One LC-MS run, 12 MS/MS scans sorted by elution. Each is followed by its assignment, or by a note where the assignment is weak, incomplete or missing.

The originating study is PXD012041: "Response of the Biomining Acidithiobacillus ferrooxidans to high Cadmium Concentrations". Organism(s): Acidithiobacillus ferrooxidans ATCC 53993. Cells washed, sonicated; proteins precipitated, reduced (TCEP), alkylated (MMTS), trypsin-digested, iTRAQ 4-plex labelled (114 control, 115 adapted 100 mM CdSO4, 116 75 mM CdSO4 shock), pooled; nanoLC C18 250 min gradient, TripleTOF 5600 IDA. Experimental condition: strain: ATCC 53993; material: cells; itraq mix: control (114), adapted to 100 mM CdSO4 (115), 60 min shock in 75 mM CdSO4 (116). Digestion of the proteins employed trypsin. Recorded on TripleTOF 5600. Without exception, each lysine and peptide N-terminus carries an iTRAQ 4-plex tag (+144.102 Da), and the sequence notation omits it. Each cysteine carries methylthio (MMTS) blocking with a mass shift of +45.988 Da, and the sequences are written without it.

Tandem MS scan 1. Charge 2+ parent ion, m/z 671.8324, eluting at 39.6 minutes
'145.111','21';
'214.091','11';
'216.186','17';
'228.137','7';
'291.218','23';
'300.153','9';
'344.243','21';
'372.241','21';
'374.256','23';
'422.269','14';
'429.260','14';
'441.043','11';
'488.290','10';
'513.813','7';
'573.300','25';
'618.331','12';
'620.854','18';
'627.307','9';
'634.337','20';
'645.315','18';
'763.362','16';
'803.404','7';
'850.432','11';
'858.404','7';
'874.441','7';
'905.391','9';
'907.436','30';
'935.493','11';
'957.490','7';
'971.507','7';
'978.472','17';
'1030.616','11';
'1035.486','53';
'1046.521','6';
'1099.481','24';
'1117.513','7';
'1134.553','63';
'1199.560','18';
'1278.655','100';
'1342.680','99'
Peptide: VGAGSEM(ox)EMK (confidence 45%); VGAGSEMEM(ox)K (confidence 40%)
Localization is not certain.
Assigned peaks (best match): 145.111 whole tag, 216.186 a1, 291.218 y1, 344.243 a3, 372.241 b3, 429.260 b4, 634.337 y4-CH4SO, 907.436 y7-CH4SO, 978.472 y8-CH4SO, 1035.486 y9-CH4SO, 1099.481 y9

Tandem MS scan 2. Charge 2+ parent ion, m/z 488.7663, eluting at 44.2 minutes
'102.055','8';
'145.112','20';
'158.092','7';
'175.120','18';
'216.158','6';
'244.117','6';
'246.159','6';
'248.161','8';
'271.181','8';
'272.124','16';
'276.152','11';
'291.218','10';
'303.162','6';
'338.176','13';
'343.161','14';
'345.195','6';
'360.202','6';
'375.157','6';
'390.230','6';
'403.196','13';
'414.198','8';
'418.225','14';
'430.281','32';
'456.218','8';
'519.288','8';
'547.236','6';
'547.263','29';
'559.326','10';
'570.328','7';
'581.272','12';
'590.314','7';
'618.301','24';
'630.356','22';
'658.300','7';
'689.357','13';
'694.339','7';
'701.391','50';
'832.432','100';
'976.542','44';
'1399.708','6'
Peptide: MAAEAALR (confidence 99%)
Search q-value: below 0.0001 | Residues whose order the peaks leave open: A6-L7
Assigned peaks: 102.055 immonium E, 158.092 y1-NH3, 175.120 y1, 271.181 y2-NH3, 272.124 internal-AAE, 276.152 b1, 343.161 internal-AAEA, 390.230 a3, 418.225 b3, 430.281 y4, 547.263 b4, 559.326 y5, 590.314 a5, 618.301 b5, 630.356 y6, 701.391 y7, 976.542 precursor

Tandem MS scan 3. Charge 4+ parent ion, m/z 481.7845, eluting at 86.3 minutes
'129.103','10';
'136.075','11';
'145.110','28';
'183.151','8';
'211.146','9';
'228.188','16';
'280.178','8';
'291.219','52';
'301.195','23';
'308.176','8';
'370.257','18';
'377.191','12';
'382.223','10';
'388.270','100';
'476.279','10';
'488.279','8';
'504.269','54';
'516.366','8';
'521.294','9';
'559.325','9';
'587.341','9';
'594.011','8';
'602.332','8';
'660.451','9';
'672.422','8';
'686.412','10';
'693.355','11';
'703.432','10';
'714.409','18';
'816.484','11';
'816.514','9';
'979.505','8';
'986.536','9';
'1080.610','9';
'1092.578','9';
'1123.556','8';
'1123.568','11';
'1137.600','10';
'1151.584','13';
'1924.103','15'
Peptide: YGRPLLGCTIKPK (confidence 99%)
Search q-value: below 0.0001 | Residues whose order the peaks leave open: G2-R3, P4-L6, G7-T9, I10-K11
Assigned peaks: 136.075 immonium Y, 145.110 whole tag, 183.151 internal-PL-CO, 211.146 internal-PL, 280.178 a1, 291.219 y1, 308.176 b1, 370.257 y2-H2O, 388.270 y2, 504.269 b3-NH3, 521.294 b3, 714.409 b5-NH3, 1080.610 y7, 1151.584 b9

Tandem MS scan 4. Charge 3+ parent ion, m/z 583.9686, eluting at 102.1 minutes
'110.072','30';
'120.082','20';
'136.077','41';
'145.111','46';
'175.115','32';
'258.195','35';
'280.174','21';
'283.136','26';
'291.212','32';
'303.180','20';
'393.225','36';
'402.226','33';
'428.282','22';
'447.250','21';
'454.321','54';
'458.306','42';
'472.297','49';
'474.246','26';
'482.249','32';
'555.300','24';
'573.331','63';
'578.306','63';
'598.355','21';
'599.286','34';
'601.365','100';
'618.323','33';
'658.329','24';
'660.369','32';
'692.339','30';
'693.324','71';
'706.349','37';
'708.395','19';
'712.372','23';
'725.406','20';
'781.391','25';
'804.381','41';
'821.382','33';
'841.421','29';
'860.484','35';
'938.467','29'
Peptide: SAPPLDSPELYFNR (confidence 90%)
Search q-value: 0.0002 | Residues whose order the peaks leave open: S1-A2, P3-D6, Y11-R14
Assigned peaks: 120.082 immonium F, 136.077 immonium Y, 303.180 b2, 599.286 y4, 712.372 y5, 725.406 b6, 841.421 y6, 938.467 y7

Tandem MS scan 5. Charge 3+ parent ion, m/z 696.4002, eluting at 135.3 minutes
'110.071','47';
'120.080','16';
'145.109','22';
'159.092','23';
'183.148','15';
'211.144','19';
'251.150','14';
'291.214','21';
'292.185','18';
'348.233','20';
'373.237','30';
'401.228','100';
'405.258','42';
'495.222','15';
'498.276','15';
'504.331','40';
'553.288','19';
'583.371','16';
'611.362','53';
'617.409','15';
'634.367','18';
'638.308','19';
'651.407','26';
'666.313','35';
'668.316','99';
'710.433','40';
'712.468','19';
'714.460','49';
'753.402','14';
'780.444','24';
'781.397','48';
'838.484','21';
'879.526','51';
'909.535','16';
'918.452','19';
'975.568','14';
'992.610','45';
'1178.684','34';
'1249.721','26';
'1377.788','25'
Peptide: AGQPLVQAWIVEFGKR (confidence 99%)
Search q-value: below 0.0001 | Residues whose order the peaks leave open: A1-Q3, G14-R16
Assigned peaks: 120.080 immonium F, 145.109 whole tag, 159.092 immonium W, 183.148 internal-PL-CO, 211.144 internal-PL, 373.237 a3, 401.228 b3, 498.276 b4, 504.331 y3, 583.371 a5, 611.362 b5, 634.367 y4-NH3, 651.407 y4, 710.433 b6, 780.444 y5, 838.484 b7, 879.526 y6, 909.535 b8, 975.568 y7-NH3, 992.610 y7, 1178.684 y8, 1249.721 y9, 1377.788 y10
Probably mixed in: FFNDIHIEDVPLVGGK [z=3] - 291.214 y1, 405.258 y3, 553.288 b3, 617.409 y5, 668.316 b4, 714.460 y6, 781.397 b5

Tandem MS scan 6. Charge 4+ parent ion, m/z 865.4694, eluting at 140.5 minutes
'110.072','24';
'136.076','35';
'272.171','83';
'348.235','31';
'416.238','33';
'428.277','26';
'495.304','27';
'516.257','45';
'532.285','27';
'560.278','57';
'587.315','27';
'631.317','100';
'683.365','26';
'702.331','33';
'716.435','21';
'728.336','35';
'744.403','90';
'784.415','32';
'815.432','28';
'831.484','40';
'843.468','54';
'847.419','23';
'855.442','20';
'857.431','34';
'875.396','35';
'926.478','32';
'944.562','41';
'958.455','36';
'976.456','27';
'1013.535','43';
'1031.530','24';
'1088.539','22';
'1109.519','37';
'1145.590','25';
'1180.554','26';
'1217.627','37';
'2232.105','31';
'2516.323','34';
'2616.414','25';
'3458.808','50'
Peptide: GETQALVVATLGTKGDEQIIDALQGESRDR (confidence 60%)
Assigned peaks: 516.257 y9++, 532.285 a4, 560.278 b4, 631.317 b5, 744.403 b6, 843.468 b7, 1031.530 y9, 2232.105 y19, 2616.414 y23

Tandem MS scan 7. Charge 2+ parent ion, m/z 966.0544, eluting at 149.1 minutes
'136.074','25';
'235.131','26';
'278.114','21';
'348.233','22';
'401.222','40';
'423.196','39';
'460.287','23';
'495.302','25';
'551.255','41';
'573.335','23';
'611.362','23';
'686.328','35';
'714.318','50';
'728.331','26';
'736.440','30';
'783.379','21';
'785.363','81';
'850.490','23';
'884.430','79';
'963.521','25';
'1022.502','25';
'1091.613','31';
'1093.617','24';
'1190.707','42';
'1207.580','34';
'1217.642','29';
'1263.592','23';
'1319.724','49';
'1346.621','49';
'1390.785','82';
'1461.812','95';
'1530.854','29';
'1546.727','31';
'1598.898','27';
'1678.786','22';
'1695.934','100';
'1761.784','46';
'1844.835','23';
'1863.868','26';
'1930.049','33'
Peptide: AGQPLVQAWIVEFGK (confidence 90%)
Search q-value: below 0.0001 | Residues whose order the peaks leave open: A1-Q3, P4-L5, V6-Q7, A8-E12, G14-K15
Assigned peaks: 348.233 y2, 401.222 b3, 495.302 y3, 611.362 b5, 1093.617 y8, 1530.854 y12

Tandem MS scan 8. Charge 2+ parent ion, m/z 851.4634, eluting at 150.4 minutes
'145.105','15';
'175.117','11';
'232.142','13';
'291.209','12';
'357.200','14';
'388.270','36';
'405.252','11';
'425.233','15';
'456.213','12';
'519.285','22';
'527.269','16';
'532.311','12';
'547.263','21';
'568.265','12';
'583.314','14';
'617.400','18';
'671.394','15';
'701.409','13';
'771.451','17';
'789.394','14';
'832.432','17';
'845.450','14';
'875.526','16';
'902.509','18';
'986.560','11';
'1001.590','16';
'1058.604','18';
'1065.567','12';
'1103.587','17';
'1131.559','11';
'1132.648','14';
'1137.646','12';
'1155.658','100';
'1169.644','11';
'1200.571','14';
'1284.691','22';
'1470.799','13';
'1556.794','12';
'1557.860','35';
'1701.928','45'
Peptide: SWEPGMVAALLVER (confidence 90%)
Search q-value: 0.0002 | Residues whose order the peaks leave open: M6-E13
Assigned peaks: 175.117 y1, 232.142 b1, 527.269 internal-PGMVAA, 547.263 b3, 1001.590 y9, 1058.604 y10, 1137.646 y11-H2O, 1155.658 y11, 1284.691 y12, 1470.799 y13

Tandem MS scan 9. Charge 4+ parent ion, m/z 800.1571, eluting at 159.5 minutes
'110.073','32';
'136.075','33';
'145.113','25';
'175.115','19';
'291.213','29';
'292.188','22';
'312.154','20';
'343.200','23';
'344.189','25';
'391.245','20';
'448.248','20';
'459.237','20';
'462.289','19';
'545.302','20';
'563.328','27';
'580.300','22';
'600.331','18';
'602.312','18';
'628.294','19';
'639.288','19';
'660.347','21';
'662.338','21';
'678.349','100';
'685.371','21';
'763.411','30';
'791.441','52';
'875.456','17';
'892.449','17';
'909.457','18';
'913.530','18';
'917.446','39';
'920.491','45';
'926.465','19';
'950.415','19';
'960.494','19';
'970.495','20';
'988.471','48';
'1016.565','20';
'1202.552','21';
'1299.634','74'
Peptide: FVATDLEVQLSADLDHPVDAPGTCAVPAR (confidence 90%)
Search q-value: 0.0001 | Residues whose order the peaks leave open: F1-V2, V8-H16, V18-D19, P21-R29
Assigned peaks: 110.073 immonium H, 312.154 internal-PVD, 391.245 b2, 462.289 b3, 563.328 b4, 660.347 b5-H2O, 678.349 b5, 791.441 b6, 917.446 y9, 920.491 b7, 988.471 y10, 1202.552 y12, 1299.634 y13

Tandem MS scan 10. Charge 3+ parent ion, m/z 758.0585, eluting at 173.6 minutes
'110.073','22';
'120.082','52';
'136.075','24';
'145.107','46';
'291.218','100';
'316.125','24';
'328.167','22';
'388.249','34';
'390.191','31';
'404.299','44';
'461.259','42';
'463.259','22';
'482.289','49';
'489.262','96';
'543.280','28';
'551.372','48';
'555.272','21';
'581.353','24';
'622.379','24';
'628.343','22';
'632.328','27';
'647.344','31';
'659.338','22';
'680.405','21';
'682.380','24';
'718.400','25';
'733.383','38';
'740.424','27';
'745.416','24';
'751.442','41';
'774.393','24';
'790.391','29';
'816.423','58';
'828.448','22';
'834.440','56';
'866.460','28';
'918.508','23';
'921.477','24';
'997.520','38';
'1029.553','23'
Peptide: MNVPFTLADAAMDEAFLK (confidence 98%)
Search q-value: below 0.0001 | Residues whose order the peaks leave open: M1-N2, P4-F5, L7-A11, E14-A15
Assigned peaks: 120.082 immonium F, 291.218 y1, 390.191 b2, 404.299 y2, 461.259 a3, 489.262 b3, 551.372 y3, 733.383 b5, 751.442 y5, 816.423 b6-H2O, 834.440 b6, 866.460 y6, 997.520 y7

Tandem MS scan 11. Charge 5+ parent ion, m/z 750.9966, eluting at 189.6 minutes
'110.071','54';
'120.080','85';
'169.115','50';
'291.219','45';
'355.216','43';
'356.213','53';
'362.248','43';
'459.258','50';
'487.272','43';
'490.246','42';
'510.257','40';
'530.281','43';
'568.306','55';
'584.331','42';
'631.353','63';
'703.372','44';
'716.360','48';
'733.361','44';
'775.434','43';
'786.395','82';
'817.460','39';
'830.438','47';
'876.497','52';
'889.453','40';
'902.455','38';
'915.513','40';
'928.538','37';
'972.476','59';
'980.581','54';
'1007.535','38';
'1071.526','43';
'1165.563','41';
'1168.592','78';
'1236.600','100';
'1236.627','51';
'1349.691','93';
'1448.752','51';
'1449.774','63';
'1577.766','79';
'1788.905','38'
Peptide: ESEQDRIYALVEATGLPTLAPALPVADYLGFMR (confidence 90%)
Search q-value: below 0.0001 | Residues whose order the peaks leave open: E1-Y8, A13-A20, P21-L23, A26-D27, Y28-L29, G30-M32
Assigned peaks: 120.080 immonium F, 510.257 y4, 716.360 b11-NH3++, 786.395 y6, 972.476 y8, 1071.526 y9, 1165.563 b8, 1168.592 y10, 1236.600 b9, 1349.691 b10, 1448.752 b11, 1449.774 y13, 1577.766 b12, 1788.905 b32++

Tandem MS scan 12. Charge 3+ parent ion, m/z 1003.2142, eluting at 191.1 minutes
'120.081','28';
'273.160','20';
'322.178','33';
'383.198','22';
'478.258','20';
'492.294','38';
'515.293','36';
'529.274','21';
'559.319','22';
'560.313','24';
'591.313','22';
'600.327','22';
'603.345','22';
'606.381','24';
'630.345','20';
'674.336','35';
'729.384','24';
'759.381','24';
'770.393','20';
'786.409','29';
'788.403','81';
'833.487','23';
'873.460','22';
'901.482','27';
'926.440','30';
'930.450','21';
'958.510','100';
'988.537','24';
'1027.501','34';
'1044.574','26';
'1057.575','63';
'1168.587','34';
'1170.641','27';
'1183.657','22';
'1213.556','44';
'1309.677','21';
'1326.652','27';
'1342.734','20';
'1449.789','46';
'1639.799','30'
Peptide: GALESADLGVLVVEALLWTHDDAEALR (confidence 90%)
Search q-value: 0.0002 | Residues whose order the peaks leave open: G1-E4, S5-D7, E14-L16, W18-T19, H20-D21, A23-R27
Assigned peaks: 515.293 b4, 559.319 y5, 674.336 y6, 770.393 b7-H2O, 788.403 b7, 901.482 b8, 926.440 y8, 958.510 b9, 1057.575 b10, 1170.641 b11, 1213.556 y10, 1326.652 y11, 1639.799 y14